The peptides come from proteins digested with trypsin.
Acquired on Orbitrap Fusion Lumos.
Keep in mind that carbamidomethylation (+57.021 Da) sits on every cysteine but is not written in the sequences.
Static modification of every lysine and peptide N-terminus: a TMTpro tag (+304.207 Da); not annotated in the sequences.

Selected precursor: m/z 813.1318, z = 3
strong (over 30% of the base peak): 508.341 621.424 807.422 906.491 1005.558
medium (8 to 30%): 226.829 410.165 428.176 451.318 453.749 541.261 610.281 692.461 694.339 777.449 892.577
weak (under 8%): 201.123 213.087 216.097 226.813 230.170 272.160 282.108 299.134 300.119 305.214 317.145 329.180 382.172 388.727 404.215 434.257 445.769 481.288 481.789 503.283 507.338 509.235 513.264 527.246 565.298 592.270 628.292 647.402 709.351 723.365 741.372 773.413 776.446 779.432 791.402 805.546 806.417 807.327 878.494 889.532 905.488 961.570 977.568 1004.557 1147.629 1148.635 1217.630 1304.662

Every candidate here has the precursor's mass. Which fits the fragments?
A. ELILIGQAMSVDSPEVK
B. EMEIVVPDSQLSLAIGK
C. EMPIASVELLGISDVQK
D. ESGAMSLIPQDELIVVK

EMEIVVPDSQLSLAIGK, choice B.

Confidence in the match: near certain, 99%
Peak annotations:
| m/z | ion |
|---|---|
| 1005.558 | b6 |
| 508.341 | y2 |
| 906.491 | b5 |
| 807.422 | b4 |
| 621.424 | y3 |
| 692.461 | y4 |
| 428.176 | int(PDSQ) |
| 694.339 | b3 |
| 451.318 | y1 |
| 892.577 | y6 |
| 541.261 | int(PDSQL) |
| 300.119 | int(PDS) |
| 805.546 | y5 |
| 213.087 | int(PD) |
| 628.292 | int(PDSQLS) |
| 434.257 | b1 |
| 1217.630 | b8 |
| 878.494 | a5 |
| 779.432 | a4 |
| 977.568 | a6 |
| 216.097 | int(SQ) |
| 329.180 | int(SQL) |
| 201.123 | int(LS) |
| 1304.662 | b9 |
| 282.108 | int(PDS-H2O) |
| 565.298 | b2 |
| 305.214 | whole tag |
| 272.160 | int(SLA) |